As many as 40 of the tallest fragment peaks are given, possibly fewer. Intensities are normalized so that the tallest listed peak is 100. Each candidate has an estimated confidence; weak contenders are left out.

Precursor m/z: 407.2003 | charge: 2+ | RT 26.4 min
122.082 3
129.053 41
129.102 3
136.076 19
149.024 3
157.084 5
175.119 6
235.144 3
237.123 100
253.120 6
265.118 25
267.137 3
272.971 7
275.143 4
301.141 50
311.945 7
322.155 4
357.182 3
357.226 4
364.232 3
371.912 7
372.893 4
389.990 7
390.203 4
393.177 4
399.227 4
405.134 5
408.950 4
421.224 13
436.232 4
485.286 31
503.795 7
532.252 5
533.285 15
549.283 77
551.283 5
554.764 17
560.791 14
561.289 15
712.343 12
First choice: TYQVM(+15.99)R
Estimated confidence: 99%
Other candidates: n/a
Mods: oxidation on M5
Elemental formula: C34H56N10O11S
Calculated mass: 812.3851 Da
Precursor mass error: +1.2 ppm
Bond coverage: 5 of 5
Protein match: Musculoskeletal embryonic nuclear protein 1 (MUSTN1, Q8IVN3)
Interpreted peaks: 136.076 is immonium Y, 175.119 is y1+, 237.123 is a2+, 265.118 is b2+, 275.143 is y4++, 322.155 is y2+, 357.226 is y3-CH4SO+, 393.177 is b3+, 421.224 is y3+, 485.286 is y4-CH4SO+, 532.252 is y4-NH3+, 549.283 is y4+, 712.343 is y5+

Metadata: The sample material stems from Homo sapiens. Peptides were generated by digestion with trypsin. For these spectra the fragmentation method was HCD.